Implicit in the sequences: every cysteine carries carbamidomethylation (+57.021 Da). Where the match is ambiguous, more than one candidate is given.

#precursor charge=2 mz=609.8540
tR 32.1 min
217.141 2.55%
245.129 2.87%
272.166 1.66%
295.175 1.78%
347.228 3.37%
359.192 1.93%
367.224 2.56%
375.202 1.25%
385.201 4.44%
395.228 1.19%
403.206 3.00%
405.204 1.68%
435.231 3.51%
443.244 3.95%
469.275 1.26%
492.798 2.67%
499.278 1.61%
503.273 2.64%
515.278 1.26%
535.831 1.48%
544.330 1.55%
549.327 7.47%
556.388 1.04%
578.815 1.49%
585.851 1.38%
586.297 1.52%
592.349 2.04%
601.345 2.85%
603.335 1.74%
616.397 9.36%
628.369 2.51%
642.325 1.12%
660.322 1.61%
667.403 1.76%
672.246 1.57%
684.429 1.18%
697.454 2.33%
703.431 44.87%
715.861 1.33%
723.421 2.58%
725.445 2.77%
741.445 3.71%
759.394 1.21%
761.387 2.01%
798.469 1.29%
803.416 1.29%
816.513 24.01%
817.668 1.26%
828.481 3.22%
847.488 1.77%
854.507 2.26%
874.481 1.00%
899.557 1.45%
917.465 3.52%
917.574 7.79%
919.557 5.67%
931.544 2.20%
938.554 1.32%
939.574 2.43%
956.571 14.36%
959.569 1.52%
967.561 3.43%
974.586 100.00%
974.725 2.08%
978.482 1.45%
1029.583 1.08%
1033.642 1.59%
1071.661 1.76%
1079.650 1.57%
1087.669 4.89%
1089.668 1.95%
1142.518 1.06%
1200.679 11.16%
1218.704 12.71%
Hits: {"MIGTLSGVILSK": 0.99}
PTMs: none; Formula: C54H99N13O16S; Calculated monoisotopic mass: 1217.7053 Da; Mass error: -9.8 ppm; Explained intensity: 67%; Backbone bonds with an ion: 9 of 11; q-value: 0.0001; Taxon: Periconia digitata; Observed mass: 1217.693 Da; Order not fixed by the main ion series: L10-K12
Fragment annotation: 347.228 [y3]; 616.397 [y6]; 703.431 [y7]; 816.513 [y8]; 917.574 [y9]; 974.586 [y10]; 1087.669 [y11]; 544.330 [y11++]; 245.129 [b2]; 403.206 [b4]; 660.322 [b7]; 759.394 [b8]; 899.557 [y9-H2O]; 956.571 [y10-H2O]; 535.831 [y11-NH3++]; 642.325 [b7-H2O]; 967.561 [b10-H2O]; 217.141 [a2]; 375.202 [a4]; 601.345 [prec-NH3++]; 1218.704 [prec]; 359.192 [GTLS internal]

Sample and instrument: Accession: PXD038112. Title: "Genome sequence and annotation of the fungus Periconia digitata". This one is from Periconia digitata. Sample details: strain: Y3 (CNCM I-4278); material: mycelium. Enzymatic digestion was performed using trypsin. Instrument of acquisition: timsTOF Pro.